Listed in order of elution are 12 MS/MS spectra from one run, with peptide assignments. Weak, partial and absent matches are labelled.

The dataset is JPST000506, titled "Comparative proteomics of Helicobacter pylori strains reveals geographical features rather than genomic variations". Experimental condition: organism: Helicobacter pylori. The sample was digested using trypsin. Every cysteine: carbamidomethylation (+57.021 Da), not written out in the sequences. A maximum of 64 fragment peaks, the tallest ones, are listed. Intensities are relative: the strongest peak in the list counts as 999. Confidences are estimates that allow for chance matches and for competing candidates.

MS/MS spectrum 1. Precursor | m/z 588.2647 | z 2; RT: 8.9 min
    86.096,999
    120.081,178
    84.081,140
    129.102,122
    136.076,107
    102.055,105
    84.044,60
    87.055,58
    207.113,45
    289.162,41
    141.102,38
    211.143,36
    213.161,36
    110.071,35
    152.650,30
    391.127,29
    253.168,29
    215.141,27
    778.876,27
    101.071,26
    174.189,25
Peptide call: unknown

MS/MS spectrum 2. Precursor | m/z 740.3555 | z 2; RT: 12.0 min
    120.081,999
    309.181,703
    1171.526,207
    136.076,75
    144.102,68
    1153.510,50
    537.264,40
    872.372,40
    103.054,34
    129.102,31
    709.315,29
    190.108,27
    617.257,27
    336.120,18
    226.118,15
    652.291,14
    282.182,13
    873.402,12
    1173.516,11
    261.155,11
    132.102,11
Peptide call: unknown

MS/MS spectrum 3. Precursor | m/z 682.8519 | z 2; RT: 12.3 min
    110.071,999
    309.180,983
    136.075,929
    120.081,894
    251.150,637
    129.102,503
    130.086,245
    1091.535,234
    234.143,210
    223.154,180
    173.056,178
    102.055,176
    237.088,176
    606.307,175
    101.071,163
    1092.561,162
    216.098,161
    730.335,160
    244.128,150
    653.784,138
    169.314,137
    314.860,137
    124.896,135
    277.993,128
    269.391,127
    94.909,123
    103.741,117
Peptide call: not identified

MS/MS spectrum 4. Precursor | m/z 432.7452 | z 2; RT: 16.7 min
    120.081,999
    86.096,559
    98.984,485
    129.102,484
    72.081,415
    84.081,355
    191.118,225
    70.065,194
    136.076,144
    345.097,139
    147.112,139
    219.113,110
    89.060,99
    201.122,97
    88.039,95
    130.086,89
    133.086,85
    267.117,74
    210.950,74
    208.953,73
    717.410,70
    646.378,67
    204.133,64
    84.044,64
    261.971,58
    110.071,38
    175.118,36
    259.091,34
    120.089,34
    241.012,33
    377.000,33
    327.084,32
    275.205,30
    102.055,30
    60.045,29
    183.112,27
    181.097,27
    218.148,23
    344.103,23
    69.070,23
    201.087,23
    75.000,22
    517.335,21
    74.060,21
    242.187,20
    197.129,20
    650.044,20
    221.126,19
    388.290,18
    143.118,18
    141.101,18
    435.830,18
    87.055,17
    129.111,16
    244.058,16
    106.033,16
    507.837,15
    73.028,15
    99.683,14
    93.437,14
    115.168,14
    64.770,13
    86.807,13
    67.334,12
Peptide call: unidentified

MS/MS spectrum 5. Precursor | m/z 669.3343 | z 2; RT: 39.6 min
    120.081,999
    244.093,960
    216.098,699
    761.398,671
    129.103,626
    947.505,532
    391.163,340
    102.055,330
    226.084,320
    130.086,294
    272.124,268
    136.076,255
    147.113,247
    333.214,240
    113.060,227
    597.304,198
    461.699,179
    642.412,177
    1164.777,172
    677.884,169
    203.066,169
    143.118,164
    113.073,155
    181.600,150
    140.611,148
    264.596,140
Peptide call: NEFSVAEEVSVK
ID confidence: 85%
Elemental formula: C58H92N14O22
Bond coverage: 5 of 11
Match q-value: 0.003
Residues the ladder does not order: N1-E2, S4-V5, A6-V9, S10-V11
Matched peaks:
    120.081,999 immonium F
    244.093,960 b2
    216.098,699 a2
    761.398,671 y7
    129.103,626 y1-H2O
    947.505,532 y9
    391.163,340 b3
    102.055,330 immonium E
    226.084,320 b2-H2O
    130.086,294 y1-NH3
    272.124,268 ?
    136.076,255 ?
    147.113,247 y1
    333.214,240 y3
    113.060,227 ?
    597.304,198 ?
    461.699,179 ?
    642.412,177 ?
    1164.777,172 ?
    677.884,169 ?
    203.066,169 ?
    143.118,164 ?
    113.073,155 ?
    181.600,150 ?
    140.611,148 ?
    264.596,140 ?

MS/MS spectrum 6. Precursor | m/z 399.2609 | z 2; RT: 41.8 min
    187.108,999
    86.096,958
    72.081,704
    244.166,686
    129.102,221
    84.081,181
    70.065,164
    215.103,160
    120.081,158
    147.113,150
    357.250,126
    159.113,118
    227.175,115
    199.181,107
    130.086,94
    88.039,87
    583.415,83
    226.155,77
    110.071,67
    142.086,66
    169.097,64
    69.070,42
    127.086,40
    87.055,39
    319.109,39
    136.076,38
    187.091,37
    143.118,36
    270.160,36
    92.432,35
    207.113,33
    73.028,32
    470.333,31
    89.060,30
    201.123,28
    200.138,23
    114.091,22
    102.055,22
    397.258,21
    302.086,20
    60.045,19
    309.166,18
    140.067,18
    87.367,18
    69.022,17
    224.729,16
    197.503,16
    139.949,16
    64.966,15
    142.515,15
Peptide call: DVLLLPK
ID confidence: 90%
Elemental formula: C38H68N8O10
Bond coverage: 5 of 6
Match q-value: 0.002
Residues the ladder does not order: D1-V2
Matched peaks:
    187.108,999 a2
    86.096,958 immonium L/I
    72.081,704 immonium V
    244.166,686 y2
    129.102,221 y1-H2O
    84.081,181 immonium K-NH3
    70.065,164 immonium P
    215.103,160 b2
    120.081,158 ?
    147.113,150 y1
    357.250,126 y3
    159.113,118 ?
    227.175,115 LL internal
    199.181,107 LL-CO internal
    130.086,94 y1-NH3
    88.039,87 a1
    583.415,83 y5
    226.155,77 y2-H2O
    110.071,67 ?
    142.086,66 ?
    169.097,64 ?
    69.070,42 ?
    127.086,40 ?
    87.055,39 ?
    319.109,39 ?
    136.076,38 ?
    187.091,37 ?
    143.118,36 ?
    270.160,36 ?
    92.432,35 ?
    207.113,33 ?
    73.028,32 ?
    470.333,31 y4
    89.060,30 ?
    201.123,28 ?
    200.138,23 ?
    114.091,22 ?
    102.055,22 ?
    397.258,21 ?
    302.086,20 ?
    60.045,19 ?
    309.166,18 ?
    140.067,18 ?
    87.367,18 ?
    69.022,17 ?
    224.729,16 ?
    197.503,16 ?
    139.949,16 ?
    64.966,15 ?
    142.515,15 ?

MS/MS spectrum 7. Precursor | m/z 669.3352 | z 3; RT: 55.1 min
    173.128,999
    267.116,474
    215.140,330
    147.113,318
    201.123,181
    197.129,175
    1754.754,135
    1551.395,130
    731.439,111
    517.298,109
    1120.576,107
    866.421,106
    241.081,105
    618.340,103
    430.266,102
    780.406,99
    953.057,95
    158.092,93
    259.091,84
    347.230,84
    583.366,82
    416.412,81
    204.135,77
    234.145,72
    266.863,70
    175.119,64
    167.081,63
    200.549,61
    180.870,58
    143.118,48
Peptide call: not identified

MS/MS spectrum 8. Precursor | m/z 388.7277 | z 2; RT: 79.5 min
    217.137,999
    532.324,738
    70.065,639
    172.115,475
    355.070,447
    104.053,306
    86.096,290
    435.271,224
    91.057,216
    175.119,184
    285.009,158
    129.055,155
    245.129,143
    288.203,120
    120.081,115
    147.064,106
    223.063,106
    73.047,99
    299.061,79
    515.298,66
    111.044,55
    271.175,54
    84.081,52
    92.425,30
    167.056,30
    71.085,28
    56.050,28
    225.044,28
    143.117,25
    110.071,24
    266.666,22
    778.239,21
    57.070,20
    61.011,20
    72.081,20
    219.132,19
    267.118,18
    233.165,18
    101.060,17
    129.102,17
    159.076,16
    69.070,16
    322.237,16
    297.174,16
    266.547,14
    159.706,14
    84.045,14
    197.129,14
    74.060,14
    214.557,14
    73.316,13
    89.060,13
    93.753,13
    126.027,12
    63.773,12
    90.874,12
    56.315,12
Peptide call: no reliable match

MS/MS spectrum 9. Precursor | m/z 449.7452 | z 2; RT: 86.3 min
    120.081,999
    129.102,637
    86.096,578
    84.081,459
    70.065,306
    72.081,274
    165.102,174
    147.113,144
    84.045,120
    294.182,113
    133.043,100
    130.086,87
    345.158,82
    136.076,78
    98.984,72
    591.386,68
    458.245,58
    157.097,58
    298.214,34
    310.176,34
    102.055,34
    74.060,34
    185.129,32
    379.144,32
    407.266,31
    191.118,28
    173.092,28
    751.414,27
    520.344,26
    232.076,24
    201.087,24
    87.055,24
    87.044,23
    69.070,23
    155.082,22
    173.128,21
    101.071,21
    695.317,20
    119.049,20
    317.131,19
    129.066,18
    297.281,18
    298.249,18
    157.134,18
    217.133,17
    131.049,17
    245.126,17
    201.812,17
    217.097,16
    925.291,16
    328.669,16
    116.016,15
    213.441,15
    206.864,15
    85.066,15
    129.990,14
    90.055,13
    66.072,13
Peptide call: FCALLFK
ID confidence: 95%
Elemental formula: C44H67N9O9S
Bond coverage: 6 of 6
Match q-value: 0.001
Residues the ladder does not order: none
Matched peaks:
    120.081,999 immonium F
    129.102,637 y1-H2O
    86.096,578 immonium L/I
    84.081,459 immonium K-NH3
    70.065,306 ?
    72.081,274 ?
    165.102,174 ?
    147.113,144 y1
    84.045,120 ?
    294.182,113 y2
    133.043,100 immonium C(cam)
    130.086,87 y1-NH3
    345.158,82 CAL internal
    136.076,78 ?
    98.984,72 ?
    591.386,68 y5
    458.245,58 CALL internal
    157.097,58 ?
    298.214,34 ALL internal
    310.176,34 ?
    102.055,34 ?
    74.060,34 ?
    185.129,32 ?
    379.144,32 b3
    407.266,31 y3
    191.118,28 ?
    173.092,28 ?
    751.414,27 y6
    520.344,26 ?
    232.076,24 ?
    201.087,24 ?
    87.055,24 ?
    87.044,23 ?
    69.070,23 ?
    155.082,22 ?
    173.128,21 ?
    101.071,21 ?
    695.317,20 ?
    119.049,20 ?
    317.131,19 ?
    129.066,18 ?
    297.281,18 ?
    298.249,18 ?
    157.134,18 ?
    217.133,17 ?
    131.049,17 ?
    245.126,17 ?
    201.812,17 ?
    217.097,16 ?
    925.291,16 ?
    328.669,16 ?
    116.016,15 ?
    213.441,15 ?
    206.864,15 ?
    85.066,15 ?
    129.990,14 ?
    90.055,13 ?
    66.072,13 ?

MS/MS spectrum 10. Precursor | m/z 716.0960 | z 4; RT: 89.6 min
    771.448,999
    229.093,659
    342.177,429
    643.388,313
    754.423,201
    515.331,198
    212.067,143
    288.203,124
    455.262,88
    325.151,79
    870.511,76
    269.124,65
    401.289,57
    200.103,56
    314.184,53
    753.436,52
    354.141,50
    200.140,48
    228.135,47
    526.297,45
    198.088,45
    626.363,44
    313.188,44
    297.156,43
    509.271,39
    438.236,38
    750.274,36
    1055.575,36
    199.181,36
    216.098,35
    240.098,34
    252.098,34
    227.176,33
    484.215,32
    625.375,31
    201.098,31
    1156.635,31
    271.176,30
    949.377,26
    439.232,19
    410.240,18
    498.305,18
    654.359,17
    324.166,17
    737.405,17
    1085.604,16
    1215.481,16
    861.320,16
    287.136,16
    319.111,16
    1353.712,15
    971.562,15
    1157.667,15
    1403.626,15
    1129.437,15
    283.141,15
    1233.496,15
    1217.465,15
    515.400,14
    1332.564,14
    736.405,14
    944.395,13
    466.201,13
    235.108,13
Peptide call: unknown

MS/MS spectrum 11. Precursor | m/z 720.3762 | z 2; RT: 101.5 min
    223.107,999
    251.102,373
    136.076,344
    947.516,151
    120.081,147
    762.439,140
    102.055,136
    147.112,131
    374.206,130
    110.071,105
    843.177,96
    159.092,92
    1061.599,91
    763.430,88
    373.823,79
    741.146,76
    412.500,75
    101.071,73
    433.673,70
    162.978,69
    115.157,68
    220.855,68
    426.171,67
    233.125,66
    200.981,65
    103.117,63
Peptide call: SYELNAPYLLEK
ID confidence: 70%
Matched peaks:
    223.107,999 a2
    251.102,373 b2
    136.076,344 immonium Y
    947.516,151 y8
    120.081,147 ?
    762.439,140 y6
    102.055,136 immonium E
    147.112,131 y1
    374.206,130 PYL internal
    110.071,105 ?
    843.177,96 ?
    159.092,92 ?
    1061.599,91 ?
    763.430,88 ?
    373.823,79 ?
    741.146,76 ?
    412.500,75 ?
    101.071,73 ?
    433.673,70 ?
    162.978,69 ?
    115.157,68 ?
    220.855,68 ?
    426.171,67 ?
    233.125,66 ?
    200.981,65 ?
    103.117,63 ?

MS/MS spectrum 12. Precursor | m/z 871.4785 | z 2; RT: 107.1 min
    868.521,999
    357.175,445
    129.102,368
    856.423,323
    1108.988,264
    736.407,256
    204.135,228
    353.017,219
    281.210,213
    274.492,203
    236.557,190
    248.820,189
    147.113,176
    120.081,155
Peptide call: LDQFGLAEPVVIQQGK
ID confidence: 85%
Elemental formula: C79H128N20O24
Bond coverage: 4 of 15
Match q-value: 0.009
Species: Helicobacter pylori
Residues the ladder does not order: L1-Q3, F4-E8, P9-Q14
Matched peaks:
    868.521,999 y8
    357.175,445 b3
    129.102,368 y1-H2O
    856.423,323 b8-H2O
    1108.988,264 ?
    736.407,256 ?
    204.135,228 y2
    353.017,219 ?
    281.210,213 ?
    274.492,203 ?
    236.557,190 ?
    248.820,189 ?
    147.113,176 y1
    120.081,155 immonium F